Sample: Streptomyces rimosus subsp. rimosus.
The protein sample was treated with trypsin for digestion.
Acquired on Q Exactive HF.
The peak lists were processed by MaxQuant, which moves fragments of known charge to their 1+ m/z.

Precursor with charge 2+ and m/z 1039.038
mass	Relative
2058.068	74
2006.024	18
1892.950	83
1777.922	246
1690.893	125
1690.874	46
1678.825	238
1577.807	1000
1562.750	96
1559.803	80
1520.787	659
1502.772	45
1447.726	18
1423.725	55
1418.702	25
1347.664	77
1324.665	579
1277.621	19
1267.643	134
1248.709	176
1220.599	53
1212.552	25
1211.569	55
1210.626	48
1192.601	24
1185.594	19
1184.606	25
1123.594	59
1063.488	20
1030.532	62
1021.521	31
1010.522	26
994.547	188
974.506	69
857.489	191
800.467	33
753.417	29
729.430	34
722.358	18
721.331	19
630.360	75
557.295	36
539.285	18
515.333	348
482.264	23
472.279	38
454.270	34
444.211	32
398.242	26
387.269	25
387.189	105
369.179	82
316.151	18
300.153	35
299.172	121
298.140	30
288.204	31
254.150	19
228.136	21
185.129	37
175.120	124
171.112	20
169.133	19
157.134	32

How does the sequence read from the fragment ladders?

Precursor m/z 1039.038, charge 2+, neutral mass 2076.061 Da.

From the C-terminus, the y series, with water plus one proton (19.018) as its origin:
y1 175.120: +156.102 = R
y2 288.204: +113.084 = L/I
y3 387.269: +99.065 = V
y(n) 515.333: +128.064 = a gap that may be Q, or A + G (this step gives no order)
y(n) 630.360: +115.027 = D
y(n) 729.430: +99.070 = V
y(n) 800.467: +71.037 = A
y(n) 857.489: +57.022 = G
y(n) 994.547: +137.058 = H
y(n) 1123.594: +129.047 = E
y(n) 1210.626: +87.032 = S
y(n) 1267.643: +57.017 = G
y(n) 1324.665: +57.022 = G
y(n) 1423.725: +99.060 = V
y(n) 1520.787: +97.062 = P
y(n) 1577.807: +57.020 = G
y(n) 1690.893: +113.086 = L/I
y(n) 1777.922: +87.029 = S
y(n) 1892.950: +115.028 = D
y(n) 2006.024: +113.074 = L/I
How far from the last y ion to MH+? 71.04 = A

b series, read from the N-terminus, starting from a proton (1.007):
b2 185.129: +184.122 = a gap that may be A + L/I (this step gives no order)
b3 300.153: +115.024 = D
b4 387.189: +87.036 = S
b6 557.295: +170.106 = a gap that may be A + V, or G + L/I (this step gives no order)
b8 753.417: +196.122 = a gap that may be P + V (this step gives no order)
b(n) 1220.599: +467.182 = residues not identified by this step
b(n) 1277.621: +57.022 = G
b(n) 1447.726: +170.105 = a gap that may be A + V, or G + L/I (this step gives no order)
b(n) 1562.750: +115.024 = D

Putting the steps together: ALDSLGPVGGSEHGAVD[128.064 Da]VLR. This is not a full sequence. L is written for L/I.

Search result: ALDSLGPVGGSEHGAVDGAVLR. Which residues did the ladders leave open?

The gap of 128.064 is GA, calculated 128.059.
Total: 2076.060 Da calculated, 2076.061 Da from the precursor.

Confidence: high, 99%
What each peak is: 175.12 (y1), 288.20 (y2), 387.27 (y3), 515.33 (y5), 630.36 (y6), 729.43 (y7), 800.47 (y8), 857.49 (y9), 994.55 (y10), 1123.59 (y11), 1210.63 (y12), 1267.64 (y13), 1324.67 (y14), 1423.73 (y15), 1520.79 (y16), 1577.81 (y17), 1690.89 (y18), 1777.92 (y19), 1892.95 (y20), 2006.02 (y21), 185.13 (b2), 300.15 (b3), 387.19 (b4), 557.30 (b6), 753.42 (b8), 1220.60 (b13), 1277.62 (b14), 1447.73 (b16), 1562.75 (b17), 1192.60 (y12-18), 1502.77 (y16-18), 1559.80 (y17-18), 369.18 (b4-18), 482.26 (b5-18), 539.29 (b6-18), 157.13 (a2), 1030.53 (p-17^2), 171.11 (internal LG), 228.14 (internal GAV), 254.15 (internal GPV), 298.14 (internal LDS-18), 316.15 (internal LDS)